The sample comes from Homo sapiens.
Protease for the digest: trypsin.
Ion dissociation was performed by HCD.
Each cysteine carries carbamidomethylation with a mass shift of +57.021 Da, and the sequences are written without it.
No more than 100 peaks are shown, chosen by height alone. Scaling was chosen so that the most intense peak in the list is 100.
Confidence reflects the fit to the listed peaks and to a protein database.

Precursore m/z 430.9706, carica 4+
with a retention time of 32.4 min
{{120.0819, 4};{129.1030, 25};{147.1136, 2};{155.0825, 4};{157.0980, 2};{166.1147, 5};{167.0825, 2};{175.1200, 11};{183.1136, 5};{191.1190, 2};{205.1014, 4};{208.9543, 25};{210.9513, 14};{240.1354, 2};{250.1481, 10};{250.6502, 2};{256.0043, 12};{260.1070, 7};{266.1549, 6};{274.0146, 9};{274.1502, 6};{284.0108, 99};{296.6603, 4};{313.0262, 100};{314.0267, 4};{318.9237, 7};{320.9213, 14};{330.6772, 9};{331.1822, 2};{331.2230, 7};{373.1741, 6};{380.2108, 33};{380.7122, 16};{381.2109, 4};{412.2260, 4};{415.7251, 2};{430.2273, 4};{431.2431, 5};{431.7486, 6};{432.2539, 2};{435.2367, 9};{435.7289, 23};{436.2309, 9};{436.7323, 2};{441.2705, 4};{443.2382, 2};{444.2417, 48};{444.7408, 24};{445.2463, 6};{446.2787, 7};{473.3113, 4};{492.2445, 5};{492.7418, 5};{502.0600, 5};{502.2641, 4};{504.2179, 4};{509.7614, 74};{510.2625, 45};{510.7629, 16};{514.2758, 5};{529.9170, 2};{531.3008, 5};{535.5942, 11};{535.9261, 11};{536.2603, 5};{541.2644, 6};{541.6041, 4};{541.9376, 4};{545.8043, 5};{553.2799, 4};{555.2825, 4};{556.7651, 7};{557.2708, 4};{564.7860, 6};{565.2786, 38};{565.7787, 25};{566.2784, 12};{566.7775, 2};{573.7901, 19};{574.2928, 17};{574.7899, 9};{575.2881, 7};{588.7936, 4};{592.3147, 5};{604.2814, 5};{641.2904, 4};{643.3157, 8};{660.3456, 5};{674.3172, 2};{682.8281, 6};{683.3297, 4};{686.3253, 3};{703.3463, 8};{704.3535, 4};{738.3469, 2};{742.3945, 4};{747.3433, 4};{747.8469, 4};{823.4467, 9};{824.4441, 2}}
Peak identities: y1 = 175.1200; y2 = 331.2230; y2²⁺ = 166.1147; y4 = 531.3008; y4²⁺ = 266.1549; y5 = 660.3456; y5²⁺ = 330.6772; y6²⁺ = 380.2108; y8²⁺ = 509.7614; y9²⁺ = 573.7901; y11²⁺ = 682.8281; y12²⁺ = 747.3433; y13³⁺ = 541.2644; b4 = 444.2417; b6 = 703.3463; y3-NH3 = 443.2382; y4-NH3 = 514.2758; y5-NH3 = 643.3157; y6-NH3 = 742.3945; y7-H2O²⁺ = 435.2367; y7-NH3²⁺ = 435.7289; y9-H2O²⁺ = 564.7860; y9-NH3²⁺ = 565.2786; y11-NH3²⁺ = 674.3172; y12-H2O²⁺ = 738.3469; b6-NH3 = 686.3253; prec³⁺ = 574.2928; internal MQ = 260.1070; y5²⁺ M+1 = 331.1822; y6²⁺ M+1 = 380.7122; y6²⁺ M+2 = 381.2109; y7-NH3²⁺ M+1 = 436.2309; y7-NH3²⁺ M+2 = 436.7323; b4 M+1 = 445.2463; y8²⁺ M+1 = 510.2625; y8²⁺ M+2 = 510.7629; y13³⁺ M+1 = 541.6041; y13³⁺ M+2 = 541.9376; y9-NH3²⁺ M+1 = 565.7787; y9-NH3²⁺ M+2 = 566.2784; y9-NH3²⁺ M+3 = 566.7775; y11²⁺ M+1 = 683.3297; b6 M+1 = 704.3535; y12²⁺ M+1 = 747.8469
Leading candidate: VKESMQMQVEAERR (prob. 99%)
Modifications: none | Chemical formula: C69H121N23O24S2 | Calculated mass: 1719.8396 Da | Error: +7.9 ppm | Bonds covered: 11 of 13 | Neutral mass: 1719.853 Da